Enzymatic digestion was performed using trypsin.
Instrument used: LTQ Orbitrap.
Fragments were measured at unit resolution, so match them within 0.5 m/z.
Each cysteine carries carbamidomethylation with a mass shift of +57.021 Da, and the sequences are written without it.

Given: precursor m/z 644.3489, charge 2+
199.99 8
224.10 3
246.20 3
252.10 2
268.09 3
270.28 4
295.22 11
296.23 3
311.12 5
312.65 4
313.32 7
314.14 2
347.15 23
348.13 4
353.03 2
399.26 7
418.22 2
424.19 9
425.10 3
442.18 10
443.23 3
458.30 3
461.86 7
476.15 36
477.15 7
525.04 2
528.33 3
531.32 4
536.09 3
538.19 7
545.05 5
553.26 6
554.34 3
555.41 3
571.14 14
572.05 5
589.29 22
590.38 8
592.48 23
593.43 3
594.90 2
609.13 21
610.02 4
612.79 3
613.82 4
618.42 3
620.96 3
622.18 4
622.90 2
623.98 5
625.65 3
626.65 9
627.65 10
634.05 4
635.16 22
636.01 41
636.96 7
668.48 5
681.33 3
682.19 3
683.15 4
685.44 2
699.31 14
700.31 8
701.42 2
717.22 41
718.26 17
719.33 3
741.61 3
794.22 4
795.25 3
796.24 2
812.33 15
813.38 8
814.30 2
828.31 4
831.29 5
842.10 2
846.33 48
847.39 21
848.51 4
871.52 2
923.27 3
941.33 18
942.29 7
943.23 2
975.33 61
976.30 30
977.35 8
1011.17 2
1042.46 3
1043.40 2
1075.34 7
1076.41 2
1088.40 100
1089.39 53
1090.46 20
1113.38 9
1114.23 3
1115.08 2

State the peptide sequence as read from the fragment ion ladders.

Precursor (2+) at m/z 644.3489: neutral mass 1286.683 Da.

With water plus a proton (19.018) as the starting point, the y ladder from the C-terminus reads:
y 347.15: +328.13 = an unread stretch
y 476.15: +129.00 = E
y 589.29: +113.14 = L/I
y 717.22: +127.93 = K/Q
y 846.33: +129.11 = E
y 975.33: +129.00 = E
y 1088.40: +113.07 = L/I
Last y -> MH+ (whole peptide): 199.29 = a mass that would fit A + K/Q

b series (read from the N-terminus; start 1.007, a proton):
b2 199.99: +198.98 = a mass that would fit A + K/Q
b4 442.18: +242.19 = a mass that would fit E + L/I, or K/Q + N
b5 571.14: +128.96 = E
b6 699.31: +128.17 = K/Q
b7 812.33: +113.02 = L/I
b8 941.33: +129.00 = E
b9 1042.46: +101.13 = T
b10 1113.38: +70.92 = A
Step from the final b ion to the whole peptide (MH+ - H2O): 156.30 = R

Putting the steps together: [198.98]LEE(K/Q)LETAR. This is not a full sequence. I and L are not distinguished.

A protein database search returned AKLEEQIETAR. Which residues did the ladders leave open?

The gap of 198.98 is AK, calculated 199.132.
Calculated mass 1286.683 Da; observed 1286.683 Da.

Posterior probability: 0.99
Fragment annotation: b2 at 199.99; b3-18 or y5(2+) at 295.22; y3 at 347.15; b4-18 at 424.19; b4 at 442.18; b4+i at 443.23; y4 at 476.15; y4+i at 477.15; b5-18 at 553.26; b5 at 571.14; b5+i at 572.05; y5 at 589.29; y5+i at 590.38; y10(2+) at 609.13; precursor-18(2+) at 635.16; b6-18 at 681.33; b6-17 at 682.19; b6 at 699.31; b6+i at 700.31; y6 at 717.22; y6+i at 718.26; b7 at 812.33; b7+i at 813.38; y7-18 at 828.31; y7 at 846.33; y7+i at 847.39; b8 at 941.33; b8+i at 942.29; y8 at 975.33; y8+i at 976.30; b9 at 1042.46; b9+i at 1043.40; y9 at 1088.40; y9+i at 1089.39; b10 at 1113.38; b10+i at 1114.23